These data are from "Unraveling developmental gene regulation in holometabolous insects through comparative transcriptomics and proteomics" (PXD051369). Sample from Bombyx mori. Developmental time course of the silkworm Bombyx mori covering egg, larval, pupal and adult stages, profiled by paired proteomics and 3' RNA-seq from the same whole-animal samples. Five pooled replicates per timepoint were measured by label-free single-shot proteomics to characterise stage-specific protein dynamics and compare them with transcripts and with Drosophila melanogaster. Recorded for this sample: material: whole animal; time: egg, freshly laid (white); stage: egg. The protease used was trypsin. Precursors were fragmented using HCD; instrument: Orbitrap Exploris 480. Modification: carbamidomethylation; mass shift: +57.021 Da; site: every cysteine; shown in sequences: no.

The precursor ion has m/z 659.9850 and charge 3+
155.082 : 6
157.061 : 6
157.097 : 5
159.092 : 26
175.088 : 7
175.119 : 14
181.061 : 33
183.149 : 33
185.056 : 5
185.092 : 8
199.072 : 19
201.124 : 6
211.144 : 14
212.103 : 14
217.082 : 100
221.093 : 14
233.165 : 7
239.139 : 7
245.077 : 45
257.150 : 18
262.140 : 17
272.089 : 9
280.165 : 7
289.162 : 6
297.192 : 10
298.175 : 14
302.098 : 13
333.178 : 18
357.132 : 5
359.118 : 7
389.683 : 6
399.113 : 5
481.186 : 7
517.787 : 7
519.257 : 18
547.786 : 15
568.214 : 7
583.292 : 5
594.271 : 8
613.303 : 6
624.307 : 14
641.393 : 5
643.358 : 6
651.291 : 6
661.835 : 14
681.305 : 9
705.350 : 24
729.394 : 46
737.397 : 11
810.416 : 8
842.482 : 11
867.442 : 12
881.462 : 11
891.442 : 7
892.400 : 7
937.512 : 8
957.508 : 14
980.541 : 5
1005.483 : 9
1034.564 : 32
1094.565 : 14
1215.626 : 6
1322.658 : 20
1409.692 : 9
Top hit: DEGGPISPMHDIPLWADK
P(correct): 0.99
Precursor mass error: +1.5 ppm; Intensity explained: 64%; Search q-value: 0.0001; Order not fixed by the main ion series: D1-E2, P5-I6, P13-L14, D17-K18
Peaks accounted for:
mz,ion
262.140,y2 +DK
333.178,y3 +A
519.257,y4 +W
729.394,y6 +PL
842.482,y7 +I
957.508,y8 +D
1094.565,y9 +H
547.786,y9++
613.303,y10++ +M
1322.658,y11 +P
661.835,y11++
1409.692,y12 +S
705.350,y12++
810.416,y14++ +PI
867.442,y16++ +GG
245.077,b2 +DE
302.098,b3 +G
359.118,b4 +G
217.082,a2
155.082,int. GP
157.097,int. SP-CO
183.149,int. PI-CO
185.092,int. SP
201.124,int. IS
211.144,int. PI
212.103,int. GGP
280.165,int. PIS-H2O
298.175,int. PIS
481.186,int. PMHD
583.292,int. PLWAD
594.271,int. PMHDI
159.092,Imm-W